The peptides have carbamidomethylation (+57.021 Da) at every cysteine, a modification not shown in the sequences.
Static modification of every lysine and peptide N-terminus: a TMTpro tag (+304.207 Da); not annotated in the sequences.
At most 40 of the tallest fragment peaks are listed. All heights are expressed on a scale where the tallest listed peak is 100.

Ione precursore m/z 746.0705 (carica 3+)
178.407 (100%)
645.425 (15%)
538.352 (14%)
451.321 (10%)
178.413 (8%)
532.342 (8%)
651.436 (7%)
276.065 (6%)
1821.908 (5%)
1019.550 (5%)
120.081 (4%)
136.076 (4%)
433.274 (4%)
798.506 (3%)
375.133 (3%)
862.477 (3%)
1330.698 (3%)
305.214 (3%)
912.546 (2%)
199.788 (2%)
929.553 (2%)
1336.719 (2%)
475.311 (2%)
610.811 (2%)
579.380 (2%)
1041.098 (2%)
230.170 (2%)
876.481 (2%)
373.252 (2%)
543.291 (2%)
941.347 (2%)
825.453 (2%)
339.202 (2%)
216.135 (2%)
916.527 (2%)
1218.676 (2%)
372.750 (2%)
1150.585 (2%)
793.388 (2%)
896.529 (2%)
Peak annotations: y1+ +K (451.32); y2+ +S (538.35); y3+ +L (651.44); y4+ +F (798.51); y5+ +N (912.55); b2+ +GA (433.27); b3+ +V (532.34); b4+ +L (645.43); b7+ +VCD (1019.55); b8+ +M (1150.59); VCD internal (375.13); Imm-F (120.08); tag ion (305.21)
Candidate sequences:
  GAVLVCDMSSNFLSK 99%
Modified residues: only the fixed ones; Formula: C85[13C]14H164N20[15N]4O29S2; Theoretical neutral mass: 2235.1889 Da; Precursor error: +0.4 ppm; Matched intensity: 33%; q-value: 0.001; Protein match: Phosphoserine aminotransferase (PSAT1, Q9Y617); Protein positions: 170-184; Measured neutral mass: 2235.190 Da; Stretches of unproven order: G1-A2, V5-D7

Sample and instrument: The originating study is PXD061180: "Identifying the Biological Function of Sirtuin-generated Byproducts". The sample was taken from Homo sapiens. Recorded for this sample: strain: HCT116; material: cell lysate; extract: soluble fraction after 48-58 °C heat gradient; multiplexed treatments: water control, O-acetyl-ADP-ribose, ADP-ribose, nicotinamide, NAD, AMP (1 mM each). The digesting enzyme was trypsin. Acquisition details: instrument Orbitrap Fusion Lumos, fragmentation HCD.